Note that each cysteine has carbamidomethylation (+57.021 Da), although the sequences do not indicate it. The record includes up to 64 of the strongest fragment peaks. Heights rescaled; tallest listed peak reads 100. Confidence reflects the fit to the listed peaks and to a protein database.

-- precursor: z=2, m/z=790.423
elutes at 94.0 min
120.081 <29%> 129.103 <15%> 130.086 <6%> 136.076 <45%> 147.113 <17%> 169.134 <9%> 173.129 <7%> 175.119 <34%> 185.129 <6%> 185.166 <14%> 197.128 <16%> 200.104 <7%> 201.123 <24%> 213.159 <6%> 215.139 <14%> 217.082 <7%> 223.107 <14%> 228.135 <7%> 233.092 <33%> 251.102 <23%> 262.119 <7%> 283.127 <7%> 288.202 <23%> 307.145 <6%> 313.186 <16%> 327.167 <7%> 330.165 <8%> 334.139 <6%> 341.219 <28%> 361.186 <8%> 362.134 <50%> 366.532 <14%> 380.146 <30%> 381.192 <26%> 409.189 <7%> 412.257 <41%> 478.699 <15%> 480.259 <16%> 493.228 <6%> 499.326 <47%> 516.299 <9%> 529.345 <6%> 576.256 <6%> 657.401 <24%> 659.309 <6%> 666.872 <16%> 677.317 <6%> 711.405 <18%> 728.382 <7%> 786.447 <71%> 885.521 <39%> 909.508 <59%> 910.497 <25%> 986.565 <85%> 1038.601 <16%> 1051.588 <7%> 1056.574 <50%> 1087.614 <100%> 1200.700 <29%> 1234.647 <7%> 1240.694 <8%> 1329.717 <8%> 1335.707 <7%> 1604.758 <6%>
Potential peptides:
  YSELTTVQ[Deamidated]QQLIR - 98%
Modified residues: deamidation on Q8 | Formula: C69H114N18O24 | Theoretical neutral mass: 1578.8253 Da | Explained intensity: 54% | Bond coverage: 10 of 12 | Measured neutral mass: 1578.831 Da
Fragment annotation: 1087.61: y9, 986.57: y8, 786.45: y6, 362.13: b3-H2O, 136.08: imm Y, 885.52: y7, 175.12: y1, 233.09: b2-H2O, 380.15: b3, 1200.70: y10, 657.40: y5, 201.12: int(TV), 251.10: b2, 288.20: y2, 197.13: int(LT-H2O), 215.14: int(LT), 223.11: a2, 330.17: int(SEL), 1329.72: y11, 173.13: int(TV-CO), 217.08: int(SE), 529.35: y4, 576.26: b5-H2O, 677.32: b6-H2O, 493.23: b4
Likely co-fragmented peptide: LVQAIFPTPDPAALK (2+, m/z 790.96): 147.11: y1, 213.16: b2, 341.22: b3, 412.26: b4, 499.33: y5, 711.41: y7, 909.51: y9, 1056.57: y10, 1240.69: y12

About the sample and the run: Species: Homo sapiens. Recorded for this sample: run type: fraction series; strain: HEK293; material: cells; dose: 25 µg peptide; fraction: 03. Cleaved with trypsin. Note that fragmentation was by HCD.